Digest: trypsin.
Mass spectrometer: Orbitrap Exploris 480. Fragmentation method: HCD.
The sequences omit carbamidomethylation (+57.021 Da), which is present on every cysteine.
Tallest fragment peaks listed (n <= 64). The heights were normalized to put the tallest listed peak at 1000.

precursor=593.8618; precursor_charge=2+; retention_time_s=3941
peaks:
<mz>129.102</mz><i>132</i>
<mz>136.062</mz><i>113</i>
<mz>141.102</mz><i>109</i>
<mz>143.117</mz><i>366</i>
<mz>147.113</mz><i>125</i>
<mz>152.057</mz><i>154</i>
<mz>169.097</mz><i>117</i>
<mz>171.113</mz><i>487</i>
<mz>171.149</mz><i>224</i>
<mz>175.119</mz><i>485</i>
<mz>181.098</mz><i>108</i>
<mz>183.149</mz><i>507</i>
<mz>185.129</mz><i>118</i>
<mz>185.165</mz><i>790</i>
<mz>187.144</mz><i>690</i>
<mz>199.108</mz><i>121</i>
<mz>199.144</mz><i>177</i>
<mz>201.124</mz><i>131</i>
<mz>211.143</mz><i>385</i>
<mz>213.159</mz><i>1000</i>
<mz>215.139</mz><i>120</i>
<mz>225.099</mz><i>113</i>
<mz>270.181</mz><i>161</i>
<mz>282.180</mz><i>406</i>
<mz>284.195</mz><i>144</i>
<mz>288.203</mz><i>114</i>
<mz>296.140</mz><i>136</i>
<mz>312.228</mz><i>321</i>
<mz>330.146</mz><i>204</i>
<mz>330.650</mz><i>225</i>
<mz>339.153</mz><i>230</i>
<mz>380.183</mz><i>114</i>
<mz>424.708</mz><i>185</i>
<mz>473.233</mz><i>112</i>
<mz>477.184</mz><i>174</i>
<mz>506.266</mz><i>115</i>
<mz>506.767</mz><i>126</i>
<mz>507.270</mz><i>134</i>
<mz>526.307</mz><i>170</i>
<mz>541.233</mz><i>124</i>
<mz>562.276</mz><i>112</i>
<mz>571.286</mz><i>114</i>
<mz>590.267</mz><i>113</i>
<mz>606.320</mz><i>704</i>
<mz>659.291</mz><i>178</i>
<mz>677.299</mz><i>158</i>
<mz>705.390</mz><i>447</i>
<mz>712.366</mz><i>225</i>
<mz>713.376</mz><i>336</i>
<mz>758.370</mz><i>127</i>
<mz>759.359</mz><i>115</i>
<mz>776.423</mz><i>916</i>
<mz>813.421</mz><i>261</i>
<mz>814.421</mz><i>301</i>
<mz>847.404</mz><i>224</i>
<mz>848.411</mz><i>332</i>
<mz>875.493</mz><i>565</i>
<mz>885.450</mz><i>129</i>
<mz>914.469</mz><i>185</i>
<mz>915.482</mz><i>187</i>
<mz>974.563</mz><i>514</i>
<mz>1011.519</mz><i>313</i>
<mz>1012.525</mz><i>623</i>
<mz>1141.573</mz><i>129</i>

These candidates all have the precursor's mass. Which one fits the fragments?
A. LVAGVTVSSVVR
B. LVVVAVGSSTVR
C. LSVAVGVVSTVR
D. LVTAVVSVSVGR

B (LVVVAVGSSTVR).

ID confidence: 99%
Fragment annotation: 213.159 -> b2 | 776.423 -> y8 | 185.165 -> a2 | 606.320 -> y6 | 875.493 -> y9 | 974.563 -> y10 | 175.119 -> y1 | 705.390 -> y7 | 312.228 -> b3 | 270.181 -> int. VVA